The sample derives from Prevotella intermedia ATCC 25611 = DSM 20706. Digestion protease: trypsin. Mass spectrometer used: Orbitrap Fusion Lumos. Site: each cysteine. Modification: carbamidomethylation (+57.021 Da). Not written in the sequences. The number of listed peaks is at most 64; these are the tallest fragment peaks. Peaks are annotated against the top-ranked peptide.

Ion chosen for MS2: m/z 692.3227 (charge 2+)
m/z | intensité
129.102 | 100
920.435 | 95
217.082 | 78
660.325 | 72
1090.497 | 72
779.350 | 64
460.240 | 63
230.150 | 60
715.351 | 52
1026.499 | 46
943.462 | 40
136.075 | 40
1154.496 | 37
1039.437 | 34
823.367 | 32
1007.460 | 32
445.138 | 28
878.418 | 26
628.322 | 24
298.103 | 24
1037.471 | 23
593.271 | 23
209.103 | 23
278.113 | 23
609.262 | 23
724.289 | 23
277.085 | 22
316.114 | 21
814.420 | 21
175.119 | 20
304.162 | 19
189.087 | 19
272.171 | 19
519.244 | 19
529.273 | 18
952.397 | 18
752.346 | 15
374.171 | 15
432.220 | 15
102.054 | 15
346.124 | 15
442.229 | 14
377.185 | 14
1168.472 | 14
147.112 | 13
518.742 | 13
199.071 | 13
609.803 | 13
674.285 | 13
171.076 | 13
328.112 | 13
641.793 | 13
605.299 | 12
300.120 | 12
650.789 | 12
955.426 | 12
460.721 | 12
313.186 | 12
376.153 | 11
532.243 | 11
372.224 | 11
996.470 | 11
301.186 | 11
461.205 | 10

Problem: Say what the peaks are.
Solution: y1 +R (175.119), y5 (593.271), y6 +W (779.350), y7 +V (878.418), y8 +E (1007.460), y9 +M[Oxidation] (1154.496), y10²⁺ +K (641.793), b2 +TK (230.150), b3 +M[Oxidation] (377.185), b5 +EV (605.299), y5-CH4SO (529.273), y6-CH4SO (715.351), y7-CH4SO (814.420), y8-CH4SO (943.462), y9-CH4SO (1090.497), y10-CH4SO²⁺ (609.803), b3-CH4SO (313.186), b4-CH4SO (442.229), precursor-CH4SO²⁺ (660.325), Imm-E (102.054)

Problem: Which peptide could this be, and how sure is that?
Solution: TKM[Oxidation]EVWAEAM[Oxidation]R
Confidence in the match: 99%
Probably co-isolated: EGEM[Oxidation]PAYEPTDK, 2+, precursor 691.79. Ions: y1 (147.112), b3 (316.114), y4 (460.240), y6 (752.346), y8 (920.435)